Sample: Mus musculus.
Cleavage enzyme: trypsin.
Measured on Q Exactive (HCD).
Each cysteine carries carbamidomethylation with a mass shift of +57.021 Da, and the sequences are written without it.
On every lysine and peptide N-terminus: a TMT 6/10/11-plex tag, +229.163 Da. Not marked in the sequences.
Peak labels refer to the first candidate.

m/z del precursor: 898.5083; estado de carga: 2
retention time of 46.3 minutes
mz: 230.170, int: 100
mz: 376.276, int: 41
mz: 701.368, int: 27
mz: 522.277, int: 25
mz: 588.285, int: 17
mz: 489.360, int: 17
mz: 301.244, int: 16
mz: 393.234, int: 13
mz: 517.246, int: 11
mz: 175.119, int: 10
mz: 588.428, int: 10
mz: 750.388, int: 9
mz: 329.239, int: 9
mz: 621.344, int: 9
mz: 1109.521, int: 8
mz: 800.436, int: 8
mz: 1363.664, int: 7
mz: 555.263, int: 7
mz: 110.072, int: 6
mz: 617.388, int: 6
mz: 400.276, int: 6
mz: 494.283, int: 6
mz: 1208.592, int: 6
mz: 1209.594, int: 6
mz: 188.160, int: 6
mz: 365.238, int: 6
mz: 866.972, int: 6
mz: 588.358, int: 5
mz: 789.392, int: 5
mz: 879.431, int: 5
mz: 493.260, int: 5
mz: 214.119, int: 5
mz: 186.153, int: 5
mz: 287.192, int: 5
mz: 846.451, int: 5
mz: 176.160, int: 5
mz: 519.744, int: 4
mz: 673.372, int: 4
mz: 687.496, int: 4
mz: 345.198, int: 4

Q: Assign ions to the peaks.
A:
376.276 → y1
489.360 → y2
588.428 → y3
687.496 → y4
393.234 → b1
522.277 → b2
621.344 → b3
750.388 → b4
879.431 → b5
1109.521 → b7
1208.592 → b8
365.238 → a1
494.283 → a2
230.170 → whole tag
1209.594 → b8 isotope

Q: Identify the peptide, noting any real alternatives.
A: YEVEETEVVIK
Conf.: very strong

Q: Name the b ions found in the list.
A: b1, b2, b3, b4, b5, b7 and b8.

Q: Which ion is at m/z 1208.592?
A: The signal at m/z 1208.592 is annotated b8: the first 8 residues (YEVEETEV), charge 1+.

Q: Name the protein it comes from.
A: Caldesmon 1 (Cald1, E9QA15), residues 160 to 170.

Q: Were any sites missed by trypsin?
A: Zero missed sites.